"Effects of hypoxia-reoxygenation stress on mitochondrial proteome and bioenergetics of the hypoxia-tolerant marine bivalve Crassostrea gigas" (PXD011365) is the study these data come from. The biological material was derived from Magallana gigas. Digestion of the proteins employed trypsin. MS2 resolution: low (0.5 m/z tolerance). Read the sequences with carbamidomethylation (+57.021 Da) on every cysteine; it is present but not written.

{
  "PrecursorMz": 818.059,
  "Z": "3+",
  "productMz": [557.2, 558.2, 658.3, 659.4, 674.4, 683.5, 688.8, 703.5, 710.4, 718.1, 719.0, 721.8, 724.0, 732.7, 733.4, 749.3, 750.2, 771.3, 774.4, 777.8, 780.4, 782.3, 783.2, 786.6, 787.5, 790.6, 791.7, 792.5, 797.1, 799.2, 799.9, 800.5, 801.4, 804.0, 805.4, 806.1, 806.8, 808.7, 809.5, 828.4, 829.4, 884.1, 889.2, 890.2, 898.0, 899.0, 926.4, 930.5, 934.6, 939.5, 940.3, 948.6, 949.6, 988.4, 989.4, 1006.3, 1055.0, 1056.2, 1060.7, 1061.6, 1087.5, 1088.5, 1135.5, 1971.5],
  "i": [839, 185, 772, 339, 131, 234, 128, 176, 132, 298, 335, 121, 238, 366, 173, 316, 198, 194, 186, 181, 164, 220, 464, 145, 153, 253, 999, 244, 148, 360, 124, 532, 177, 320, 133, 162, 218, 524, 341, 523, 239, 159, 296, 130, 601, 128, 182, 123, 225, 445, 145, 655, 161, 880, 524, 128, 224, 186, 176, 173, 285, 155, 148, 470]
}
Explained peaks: {"y5": 557.2, "y6": 658.3, "y7": 771.3, "y8": 828.4, "y10": 1087.5, "y14 2+": 782.3, "y17 2+": 939.5, "y21 3+": 799.2, "b10": 1135.5, "b12 2+": 683.5, "b16 2+": 898.0, "b17 2+": 948.6, "y17-H2O 2+": 930.5, "b12-H2O 2+": 674.4, "b14-H2O 2+": 804.0, "b13-H2O 2+ or y13-H2O 2+": 724.0, "y13 2+ or b13 2+": 732.7, "b7-H2O or y14-NH3 2+": 774.4, "y9 or b9": 988.4, "y5 M+1": 558.2, "y8 M+1": 829.4, "y10 M+1": 1088.5}
Top candidate: GPYKECGPVFTEVCGLTPQGQK
Probability: 99%
Modified residues: only the fixed ones; Molecular formula: C107H166N28O34S2; Calculated monoisotopic mass: 2451.1563 Da; Share of listed intensity explained: 44%; Bonds covered: 9 of 21; Neutral mass: 2451.155 Da; Order taken from the database: P2-E5, C6-P8, V9-F10, T11-E12, V13-C14, P18-K22